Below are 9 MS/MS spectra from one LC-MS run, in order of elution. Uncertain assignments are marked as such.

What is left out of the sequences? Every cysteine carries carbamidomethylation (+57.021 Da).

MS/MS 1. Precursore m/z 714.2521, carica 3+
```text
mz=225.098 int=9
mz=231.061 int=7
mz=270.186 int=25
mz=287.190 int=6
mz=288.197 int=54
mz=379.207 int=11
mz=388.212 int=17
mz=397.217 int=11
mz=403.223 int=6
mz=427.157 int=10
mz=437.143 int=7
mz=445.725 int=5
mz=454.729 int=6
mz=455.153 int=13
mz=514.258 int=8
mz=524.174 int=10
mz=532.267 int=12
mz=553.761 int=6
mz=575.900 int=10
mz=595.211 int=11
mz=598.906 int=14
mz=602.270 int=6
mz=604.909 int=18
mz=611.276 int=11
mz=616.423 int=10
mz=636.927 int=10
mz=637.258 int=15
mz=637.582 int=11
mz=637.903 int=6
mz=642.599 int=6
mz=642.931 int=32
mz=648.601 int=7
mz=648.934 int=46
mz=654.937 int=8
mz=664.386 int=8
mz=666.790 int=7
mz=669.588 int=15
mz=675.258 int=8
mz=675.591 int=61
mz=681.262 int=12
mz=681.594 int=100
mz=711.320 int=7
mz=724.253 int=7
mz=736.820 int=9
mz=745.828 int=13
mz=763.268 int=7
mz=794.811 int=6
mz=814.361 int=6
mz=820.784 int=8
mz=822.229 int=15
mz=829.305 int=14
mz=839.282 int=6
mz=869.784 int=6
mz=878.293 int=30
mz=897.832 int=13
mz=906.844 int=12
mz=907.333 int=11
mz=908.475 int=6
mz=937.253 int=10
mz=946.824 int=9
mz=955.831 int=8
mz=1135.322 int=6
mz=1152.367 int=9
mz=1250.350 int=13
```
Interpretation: DDSHS[Phospho]AEDS[Phospho]EDEK[Label:2H(4)]EDHK[Label:2H(4)] [almost certain]
Peaks accounted for: int. SH 225.098 | b2 231.061 | y2-H2O 270.186 | y2 288.197 | y6-H2O²⁺ 388.212 | y6²⁺ 397.217 | y3 403.223 | a4 427.157 | b4-H2O 437.143 | y7-H2O²⁺ 445.725 | y7²⁺ 454.729 | b4 455.153 | y4-H2O 514.258 | b5-H3PO4 524.174 | y4 532.267 | y9-H3PO4²⁺ 553.761 | b6-H3PO4 595.211 | y10-H3PO4²⁺ 611.276 | y5 664.386 | parent-H3PO4³⁺ 681.594 | y12-H3PO4²⁺ 711.320 | b7-H3PO4 724.253 | y13-H3PO4²⁺ 794.811 | b14-H3PO4²⁺ 820.784 | b7 822.229 | b8-H3PO4 839.282 | b15-H3PO4²⁺ 878.293 | b8 937.253 | b16-H3PO4²⁺ 946.824 | b10-H3PO4 1135.322 | b11-H3PO4 1250.350

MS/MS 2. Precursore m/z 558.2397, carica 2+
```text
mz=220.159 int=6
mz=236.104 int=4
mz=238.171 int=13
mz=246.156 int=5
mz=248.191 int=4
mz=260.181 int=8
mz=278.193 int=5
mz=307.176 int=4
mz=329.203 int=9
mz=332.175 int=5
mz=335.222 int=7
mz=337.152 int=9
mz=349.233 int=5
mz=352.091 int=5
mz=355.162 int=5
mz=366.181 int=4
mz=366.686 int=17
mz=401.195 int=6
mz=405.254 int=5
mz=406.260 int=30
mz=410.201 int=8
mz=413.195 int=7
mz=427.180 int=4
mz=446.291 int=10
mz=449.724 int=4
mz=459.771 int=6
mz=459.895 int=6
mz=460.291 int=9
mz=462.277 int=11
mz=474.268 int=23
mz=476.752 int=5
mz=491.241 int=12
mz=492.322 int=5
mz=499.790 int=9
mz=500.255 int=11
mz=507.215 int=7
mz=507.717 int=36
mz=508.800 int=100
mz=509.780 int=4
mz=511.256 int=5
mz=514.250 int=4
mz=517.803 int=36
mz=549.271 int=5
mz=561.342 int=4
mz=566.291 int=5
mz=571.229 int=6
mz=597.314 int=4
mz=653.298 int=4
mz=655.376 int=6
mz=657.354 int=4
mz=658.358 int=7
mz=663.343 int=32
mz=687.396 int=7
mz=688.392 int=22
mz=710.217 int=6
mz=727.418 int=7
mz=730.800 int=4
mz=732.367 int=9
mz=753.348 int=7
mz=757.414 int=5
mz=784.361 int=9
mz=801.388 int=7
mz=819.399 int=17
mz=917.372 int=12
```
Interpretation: TPSS[Phospho]PCPASK[Label:2H(4)] [almost certain]
Peaks accounted for: y2-H2O 220.159 | y2 238.171 | y6²⁺ 332.175 | int. PSS[Phospho] 352.091 | b4-H3PO4 355.162 | y7-H3PO4²⁺ 366.686 | y4 406.260 | y8-H3PO4²⁺ 410.201 | y9²⁺ 507.717 | y5 566.291 | y6 663.343 | b6 710.217 | y7-H3PO4 732.367 | y8-H3PO4 819.399 | y8 917.372

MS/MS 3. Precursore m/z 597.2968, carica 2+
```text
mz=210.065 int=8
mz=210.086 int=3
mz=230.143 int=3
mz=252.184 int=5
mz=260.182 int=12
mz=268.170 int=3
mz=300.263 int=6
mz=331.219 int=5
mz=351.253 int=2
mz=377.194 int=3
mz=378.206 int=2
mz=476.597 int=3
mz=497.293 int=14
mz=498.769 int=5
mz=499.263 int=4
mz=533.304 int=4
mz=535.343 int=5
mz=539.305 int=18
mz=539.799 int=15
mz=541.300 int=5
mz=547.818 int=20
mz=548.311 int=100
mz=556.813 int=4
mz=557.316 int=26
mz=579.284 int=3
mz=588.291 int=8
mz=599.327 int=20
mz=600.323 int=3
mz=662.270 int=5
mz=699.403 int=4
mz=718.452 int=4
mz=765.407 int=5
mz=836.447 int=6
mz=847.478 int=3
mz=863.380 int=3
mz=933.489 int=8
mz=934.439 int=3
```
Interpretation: R[Label:13C(6)]PAPS[Phospho]PFSSR[Label:13C(6)] [almost certain]
Peaks accounted for: b2 260.182 | y2 268.170 | b3 331.219 | b5-H3PO4 497.293 | parent-H3PO4²⁺ 548.311 | parent-H2O²⁺ 588.291 | y5 599.327 | y7-H3PO4 765.407 | y8-H3PO4 836.447 | y7 863.380 | y9-H3PO4 933.489

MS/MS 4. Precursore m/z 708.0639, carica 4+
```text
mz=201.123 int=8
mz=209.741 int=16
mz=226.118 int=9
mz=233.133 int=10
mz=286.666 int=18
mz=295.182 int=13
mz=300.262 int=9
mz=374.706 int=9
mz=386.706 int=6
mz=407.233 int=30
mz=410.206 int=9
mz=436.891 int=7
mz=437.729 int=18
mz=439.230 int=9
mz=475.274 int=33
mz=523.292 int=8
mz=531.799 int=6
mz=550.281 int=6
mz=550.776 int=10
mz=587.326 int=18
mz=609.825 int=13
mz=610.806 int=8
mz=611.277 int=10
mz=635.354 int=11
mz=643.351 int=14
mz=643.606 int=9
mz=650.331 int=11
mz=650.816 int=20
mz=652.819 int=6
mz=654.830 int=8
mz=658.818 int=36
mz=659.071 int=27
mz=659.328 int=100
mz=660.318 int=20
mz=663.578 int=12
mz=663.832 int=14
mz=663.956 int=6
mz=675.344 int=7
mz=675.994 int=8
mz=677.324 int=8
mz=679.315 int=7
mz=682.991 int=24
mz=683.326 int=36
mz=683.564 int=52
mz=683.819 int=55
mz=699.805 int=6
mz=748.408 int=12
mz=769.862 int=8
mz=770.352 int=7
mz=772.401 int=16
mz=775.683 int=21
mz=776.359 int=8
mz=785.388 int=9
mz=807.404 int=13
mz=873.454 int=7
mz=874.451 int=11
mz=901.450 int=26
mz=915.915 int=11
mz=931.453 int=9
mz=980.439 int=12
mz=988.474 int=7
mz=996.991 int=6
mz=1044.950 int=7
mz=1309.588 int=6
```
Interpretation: SR[Label:13C(6)]PQPAEEYEDDTER[Label:13C(6)]R[Label:13C(6)]S[Phospho]PT[Phospho]PER[Label:13C(6)] [about even] / SR[Label:13C(6)]PQPAEEYEDDT[Phospho]ER[Label:13C(6)]R[Label:13C(6)]SPT[Phospho]PER[Label:13C(6)] [less likely] / SR[Label:13C(6)]PQPAEEYEDDT[Phospho]ER[Label:13C(6)]R[Label:13C(6)]S[Phospho]PTPER[Label:13C(6)] [less likely]
The fragments leave the site open.
Peaks accounted for (top candidate): b2-NH3 233.133 | b5²⁺ 286.666 | b7²⁺ 386.706 | y3 407.233 | b4 475.274 | y5-H3PO4 587.326 | b6 643.351 | y14³⁺ 643.606 | y10-H3PO4²⁺ 654.830 | parent-H3PO4⁴⁺ 683.564 | parent-H3PO4⁴⁺+i 683.819 | y12-H3PO4²⁺ 769.862 | b7 772.401 | a8 873.454 | b8 901.450 | y14-H3PO4²⁺ 915.915 | y15-H3PO4²⁺ 980.439 | y16-H3PO4²⁺ 1044.950

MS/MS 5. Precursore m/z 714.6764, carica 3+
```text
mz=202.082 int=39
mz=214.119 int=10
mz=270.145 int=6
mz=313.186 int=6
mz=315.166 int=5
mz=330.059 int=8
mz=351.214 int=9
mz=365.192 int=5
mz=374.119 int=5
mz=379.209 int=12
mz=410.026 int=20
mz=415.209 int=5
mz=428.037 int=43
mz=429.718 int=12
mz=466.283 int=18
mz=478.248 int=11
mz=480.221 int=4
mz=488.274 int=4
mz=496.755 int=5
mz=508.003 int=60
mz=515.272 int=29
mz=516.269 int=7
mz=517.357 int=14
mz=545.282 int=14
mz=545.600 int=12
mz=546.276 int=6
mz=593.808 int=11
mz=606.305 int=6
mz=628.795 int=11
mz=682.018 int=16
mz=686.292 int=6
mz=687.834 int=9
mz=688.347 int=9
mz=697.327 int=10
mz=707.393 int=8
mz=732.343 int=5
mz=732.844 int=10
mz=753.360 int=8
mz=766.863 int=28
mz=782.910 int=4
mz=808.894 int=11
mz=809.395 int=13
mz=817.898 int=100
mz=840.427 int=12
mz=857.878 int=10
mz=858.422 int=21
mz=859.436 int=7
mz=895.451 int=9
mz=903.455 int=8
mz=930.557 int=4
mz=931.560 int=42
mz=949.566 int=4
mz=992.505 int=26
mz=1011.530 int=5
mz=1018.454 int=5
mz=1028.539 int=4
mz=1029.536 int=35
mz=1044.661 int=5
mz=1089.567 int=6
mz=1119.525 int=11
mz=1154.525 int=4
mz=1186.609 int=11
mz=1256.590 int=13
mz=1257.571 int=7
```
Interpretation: GGLHDFR[Label:13C(6)]S[Phospho]PPPGMGLNQNR[Label:13C(6)] [highly likely]
Peaks accounted for: b4 365.192 | b8-H3PO4²⁺ 429.718 | b9-H3PO4²⁺ 478.248 | b5 480.221 | y9²⁺ 496.755 | y10²⁺ 545.282 | y11²⁺ 593.808 | parent-H3PO4³⁺ 682.018 | y6 707.393 | y14-H3PO4²⁺ 782.910 | y15-H3PO4²⁺ 840.427 | y8 895.451 | y9 992.505 | y11 1186.609

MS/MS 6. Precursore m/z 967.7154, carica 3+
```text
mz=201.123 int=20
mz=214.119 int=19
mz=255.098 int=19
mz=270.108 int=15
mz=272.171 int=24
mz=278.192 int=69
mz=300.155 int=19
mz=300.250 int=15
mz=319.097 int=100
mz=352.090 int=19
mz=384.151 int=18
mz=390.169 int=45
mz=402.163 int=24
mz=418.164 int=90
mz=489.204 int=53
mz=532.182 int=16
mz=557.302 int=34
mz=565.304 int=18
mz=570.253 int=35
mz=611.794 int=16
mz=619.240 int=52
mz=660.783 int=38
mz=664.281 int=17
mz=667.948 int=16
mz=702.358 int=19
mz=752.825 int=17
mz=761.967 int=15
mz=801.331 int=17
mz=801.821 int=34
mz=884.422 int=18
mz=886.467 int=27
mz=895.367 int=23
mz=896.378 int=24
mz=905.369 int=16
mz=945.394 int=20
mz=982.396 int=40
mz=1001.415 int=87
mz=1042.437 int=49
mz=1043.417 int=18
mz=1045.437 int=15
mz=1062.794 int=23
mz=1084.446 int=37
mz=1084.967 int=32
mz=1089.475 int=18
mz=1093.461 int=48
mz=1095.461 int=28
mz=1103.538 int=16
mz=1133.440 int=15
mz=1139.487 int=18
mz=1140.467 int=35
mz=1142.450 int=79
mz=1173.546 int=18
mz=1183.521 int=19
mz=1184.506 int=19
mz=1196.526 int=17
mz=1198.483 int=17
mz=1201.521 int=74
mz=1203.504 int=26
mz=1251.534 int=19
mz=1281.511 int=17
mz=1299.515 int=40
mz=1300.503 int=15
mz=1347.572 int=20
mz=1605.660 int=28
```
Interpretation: ATAS[Phospho]PRPSS[Phospho]GNIPS[Phospho]SPTASGGGS[Phospho]PTSPR [less likely] / ATAS[Phospho]PRPS[Phospho]SGNIPS[Phospho]SPTASGGGS[Phospho]PTSPR [less likely] / AT[Phospho]ASPRPSS[Phospho]GNIPS[Phospho]SPTASGGGS[Phospho]PTSPR [less likely] / AT[Phospho]ASPRPS[Phospho]SGNIPS[Phospho]SPTASGGGS[Phospho]PTSPR [less likely]
The fragments leave the site open.
Peaks accounted for (top candidate): y2 272.171 | int. PSS[Phospho] 352.090 | y5 557.302 | y14-H2O²⁺ 660.783 | b6 664.281 | y16-H3PO4²⁺ 752.825 | y10-H3PO4 884.422 | y9 895.367 | y10 982.396 | y13 1251.534 | b12-H2O 1281.511 | b12 1299.515

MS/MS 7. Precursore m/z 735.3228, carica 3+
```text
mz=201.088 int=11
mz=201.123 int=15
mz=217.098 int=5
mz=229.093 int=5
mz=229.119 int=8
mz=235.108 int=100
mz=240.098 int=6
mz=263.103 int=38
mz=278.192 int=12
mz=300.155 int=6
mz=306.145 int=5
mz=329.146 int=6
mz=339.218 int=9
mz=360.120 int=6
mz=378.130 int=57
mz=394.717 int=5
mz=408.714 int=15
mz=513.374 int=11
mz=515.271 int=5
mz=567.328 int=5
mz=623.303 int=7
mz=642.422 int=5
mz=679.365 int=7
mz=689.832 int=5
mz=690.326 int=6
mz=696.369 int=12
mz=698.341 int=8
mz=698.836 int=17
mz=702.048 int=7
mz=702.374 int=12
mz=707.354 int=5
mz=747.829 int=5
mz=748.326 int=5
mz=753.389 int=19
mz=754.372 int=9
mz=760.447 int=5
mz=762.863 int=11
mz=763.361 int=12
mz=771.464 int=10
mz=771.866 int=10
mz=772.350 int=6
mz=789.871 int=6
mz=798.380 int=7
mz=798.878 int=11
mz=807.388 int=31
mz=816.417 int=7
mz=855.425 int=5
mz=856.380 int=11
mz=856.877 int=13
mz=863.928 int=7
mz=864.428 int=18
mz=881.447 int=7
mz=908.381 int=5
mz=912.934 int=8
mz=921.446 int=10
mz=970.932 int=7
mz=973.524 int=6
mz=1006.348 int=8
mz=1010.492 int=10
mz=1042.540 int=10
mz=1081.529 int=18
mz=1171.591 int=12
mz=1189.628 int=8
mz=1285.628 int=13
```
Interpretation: NNEES[Phospho]PTATVAEQGEDITSK[Label:2H(4)] [more likely than not] / NNEESPT[Phospho]ATVAEQGEDITSK[Label:2H(4)] [less likely]
The fragments leave the site open.
Peaks accounted for (top candidate): b2 229.093 | y3 339.218 | y5 567.328 | y6 696.369 | y7 753.389 | y8-NH3 864.428 | y8 881.447 | b9-H2O 1006.348 | y9 1010.492 | y10 1081.529

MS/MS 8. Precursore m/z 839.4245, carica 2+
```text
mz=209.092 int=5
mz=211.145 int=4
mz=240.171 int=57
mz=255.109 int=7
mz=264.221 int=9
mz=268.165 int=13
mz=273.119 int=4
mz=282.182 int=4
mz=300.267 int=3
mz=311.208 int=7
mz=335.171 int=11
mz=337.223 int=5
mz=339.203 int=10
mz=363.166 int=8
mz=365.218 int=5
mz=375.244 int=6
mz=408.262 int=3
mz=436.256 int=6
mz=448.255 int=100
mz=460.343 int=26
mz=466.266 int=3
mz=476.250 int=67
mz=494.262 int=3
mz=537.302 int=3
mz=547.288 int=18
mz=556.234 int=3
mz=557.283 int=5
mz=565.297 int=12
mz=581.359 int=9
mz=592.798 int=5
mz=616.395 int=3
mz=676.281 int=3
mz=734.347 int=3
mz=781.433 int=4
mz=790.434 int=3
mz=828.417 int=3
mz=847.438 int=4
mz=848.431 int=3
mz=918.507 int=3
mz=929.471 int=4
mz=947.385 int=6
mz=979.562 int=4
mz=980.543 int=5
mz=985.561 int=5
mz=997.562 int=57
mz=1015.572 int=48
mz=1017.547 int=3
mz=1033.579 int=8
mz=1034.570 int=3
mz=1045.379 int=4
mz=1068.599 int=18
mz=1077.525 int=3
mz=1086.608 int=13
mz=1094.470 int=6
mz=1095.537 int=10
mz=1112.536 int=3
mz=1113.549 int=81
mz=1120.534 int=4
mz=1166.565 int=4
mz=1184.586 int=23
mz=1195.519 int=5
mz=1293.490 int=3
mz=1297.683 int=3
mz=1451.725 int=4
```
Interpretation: EPGPIAPSTNSS[Phospho]PVLK[Label:2H(4)] [more likely than not] / EPGPIAPSTNS[Phospho]SPVLK[Label:2H(4)] [less likely]
The fragments leave the site open.
Peaks accounted for (top candidate): b2-H2O 209.092 | int. PI 211.145 | y2 264.221 | int. GPI 268.165 | int. PIA 282.182 | int. GPIA 339.203 | b4-H2O 363.166 | int. PGPI 365.218 | int. PGPIA 436.256 | y4 460.343 | a5 466.266 | b5-H2O 476.250 | b5 494.262 | a6 537.302 | b6-H2O 547.288 | y10²⁺ 557.283 | b6 565.297 | y11²⁺ 592.798 | y6-H3PO4 616.395 | parent-H3PO4²⁺ 790.434 | y7 828.417 | y9-H3PO4 918.507 | y8 929.471 | y10-H3PO4 1015.572 | y11-H3PO4 1086.608 | y10-H2O 1095.537 | y10 1113.549 | b12-H3PO4 1120.534 | y11-H2O 1166.565 | y11 1184.586 | y12 1297.683 | y14 1451.725

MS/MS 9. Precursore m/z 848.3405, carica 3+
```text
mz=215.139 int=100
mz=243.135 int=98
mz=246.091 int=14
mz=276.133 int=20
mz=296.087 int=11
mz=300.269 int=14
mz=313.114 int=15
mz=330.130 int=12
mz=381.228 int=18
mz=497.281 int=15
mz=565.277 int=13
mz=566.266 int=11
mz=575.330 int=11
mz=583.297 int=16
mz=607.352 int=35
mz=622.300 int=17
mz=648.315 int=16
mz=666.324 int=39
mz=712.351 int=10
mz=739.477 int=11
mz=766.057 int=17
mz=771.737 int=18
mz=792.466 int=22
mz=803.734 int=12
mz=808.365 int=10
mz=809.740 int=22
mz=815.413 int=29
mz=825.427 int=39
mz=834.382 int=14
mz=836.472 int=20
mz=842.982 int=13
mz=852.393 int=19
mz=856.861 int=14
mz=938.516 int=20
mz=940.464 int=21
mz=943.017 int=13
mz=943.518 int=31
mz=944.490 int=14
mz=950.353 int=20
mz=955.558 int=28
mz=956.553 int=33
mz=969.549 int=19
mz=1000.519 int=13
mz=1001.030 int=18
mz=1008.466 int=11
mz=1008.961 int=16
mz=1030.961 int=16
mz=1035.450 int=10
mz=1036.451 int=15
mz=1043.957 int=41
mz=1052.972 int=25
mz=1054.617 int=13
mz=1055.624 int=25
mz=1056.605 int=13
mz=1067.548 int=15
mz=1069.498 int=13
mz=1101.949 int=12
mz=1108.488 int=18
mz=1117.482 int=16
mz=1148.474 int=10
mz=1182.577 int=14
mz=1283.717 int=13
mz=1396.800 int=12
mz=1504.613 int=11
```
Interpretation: IEFQVHALEDES[Phospho]DGETS[Phospho]DTEK[Label:2H(4)] [more likely than not] / IEFQVHALEDES[Phospho]DGET[Phospho]SDTEK[Label:2H(4)] [less likely]
The fragments leave the site open.
Peaks accounted for (top candidate): a2 215.139 | b2 243.135 | y3 381.228 | y5-H3PO4 565.277 | y6-H3PO4 666.324 | b7 825.427 | y8-H3PO4 852.393 | b8 938.516 | y8 950.353 | b9 1067.548 | y19-H3PO4²⁺ 1101.949 | b10 1182.577

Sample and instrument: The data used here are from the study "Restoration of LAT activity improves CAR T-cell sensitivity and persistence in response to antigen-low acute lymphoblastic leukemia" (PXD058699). Species: Homo sapiens. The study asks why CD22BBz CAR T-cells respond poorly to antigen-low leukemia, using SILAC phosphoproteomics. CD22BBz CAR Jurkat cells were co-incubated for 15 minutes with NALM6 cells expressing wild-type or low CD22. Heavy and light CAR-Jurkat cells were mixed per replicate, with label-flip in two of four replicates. Experimental condition: strain: Jurkat (CD22BBz CAR clone) co-incubated with NALM6; material: cells; time: 15 min co-incubation; extract: phosphopeptides (TiO2 and Fe-NTA enrichment); fraction: high pH fraction 5. The enzyme used for digestion was trypsin. MS2 spectra: HCD, acquired on Q Exactive HF-X.